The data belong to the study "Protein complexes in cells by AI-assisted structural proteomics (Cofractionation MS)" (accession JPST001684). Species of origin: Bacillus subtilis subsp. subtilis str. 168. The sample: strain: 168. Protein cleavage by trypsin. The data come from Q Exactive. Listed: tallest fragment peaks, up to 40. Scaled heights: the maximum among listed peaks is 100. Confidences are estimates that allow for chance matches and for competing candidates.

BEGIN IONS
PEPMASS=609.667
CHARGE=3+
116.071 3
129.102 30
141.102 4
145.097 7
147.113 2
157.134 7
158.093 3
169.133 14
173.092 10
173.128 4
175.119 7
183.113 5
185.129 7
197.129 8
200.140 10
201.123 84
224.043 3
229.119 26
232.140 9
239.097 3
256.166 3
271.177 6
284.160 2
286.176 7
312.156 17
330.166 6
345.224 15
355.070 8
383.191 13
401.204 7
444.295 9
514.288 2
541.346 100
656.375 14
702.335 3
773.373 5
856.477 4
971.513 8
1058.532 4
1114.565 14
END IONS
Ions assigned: 541.346 -> y5, 201.123 -> a2, 229.119 -> b2, 312.156 -> b3-H2O, 345.224 -> y3, 169.133 -> int(PV-CO), 1114.565 -> y10, 656.375 -> y6, 383.191 -> b4-H2O, 200.140 -> int(AK), 173.092 -> int(TA), 444.295 -> y4, 232.140 -> y2, 197.129 -> int(PV), 971.513 -> b9, 145.097 -> int(TA-CO), 401.204 -> b4, 175.119 -> y1, 185.129 -> int(AI), 157.134 -> int(AI-CO), 286.176 -> int(LTA), 330.166 -> b3, 271.177 -> y5++, 856.477 -> b8, 1058.532 -> b10, 256.166 -> int(AIA), 158.093 -> y1-NH3, 514.288 -> b5
Proposed sequence: DLTAIAKE(me)DSLDPVIGR 70%; DLTAIAKED(me)SLDPVIGR 20%
Positional isomers that this scan does not fully resolve.
Observed mass: 1825.979 Da